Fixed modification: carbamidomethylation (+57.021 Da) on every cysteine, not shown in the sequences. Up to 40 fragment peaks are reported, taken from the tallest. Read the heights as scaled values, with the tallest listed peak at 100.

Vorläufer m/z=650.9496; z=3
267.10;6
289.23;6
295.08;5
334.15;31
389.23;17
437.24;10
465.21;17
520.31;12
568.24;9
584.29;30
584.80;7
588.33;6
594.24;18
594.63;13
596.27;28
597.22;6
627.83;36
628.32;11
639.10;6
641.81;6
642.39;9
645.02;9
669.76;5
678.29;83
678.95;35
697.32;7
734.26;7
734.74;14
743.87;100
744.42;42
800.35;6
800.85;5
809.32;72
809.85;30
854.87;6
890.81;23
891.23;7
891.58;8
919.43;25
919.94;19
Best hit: LGYMMTSPGVCCGQHPR
Conf.: firm
Other contenders: none close
Modified residues: only the fixed ones
Molecular formula: C80H127N25O24S4
Calculated monoisotopic mass: 1949.8369 Da
Share of listed intensity explained: 67%
Bond coverage: 8 of 16
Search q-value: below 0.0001
Protein's organism: Prymnesium parvum
Labelled peaks:
267.10;6 [n/a]
289.23;6 [n/a]
295.08;5 [n/a]
334.15;31 [b3]
389.23;17 [n/a]
437.24;10 [a4]
465.21;17 [b4]
520.31;12 [y4-NH3]
568.24;9 [a5]
584.29;30 [y10++]
584.80;7 [n/a]
588.33;6 [n/a]
594.24;18 [y5]
594.63;13 [y15+++]
596.27;28 [b5]
597.22;6 [b5 isotope]
627.83;36 [y11++]
628.32;11 [n/a]
639.10;6 [n/a]
641.81;6 [n/a]
642.39;9 [n/a]
645.02;9 [precursor-H2O+++]
669.76;5 [n/a]
678.29;83 [y12++]
678.95;35 [n/a]
697.32;7 [b6]
734.26;7 [n/a]
734.74;14 [n/a]
743.87;100 [y13++]
744.42;42 [n/a]
800.35;6 [y14-H2O++]
800.85;5 [n/a]
809.32;72 [y14++]
809.85;30 [n/a]
854.87;6 [n/a]
890.81;23 [y15++]
891.23;7 [n/a]
891.58;8 [n/a]
919.43;25 [y16++]
919.94;19 [n/a]

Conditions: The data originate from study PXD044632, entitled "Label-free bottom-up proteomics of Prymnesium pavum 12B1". The material is from Prymnesium parvum. Recorded for this sample: strain: 12B1; material: lyophilized cell pellet; extract: tryptic peptides (urea/SDS lysate). The proteins had been digested by trypsin. MS/MS on Orbitrap Fusion, fragmentation by CID. Fragments were measured at unit resolution, so match them within 0.5 m/z.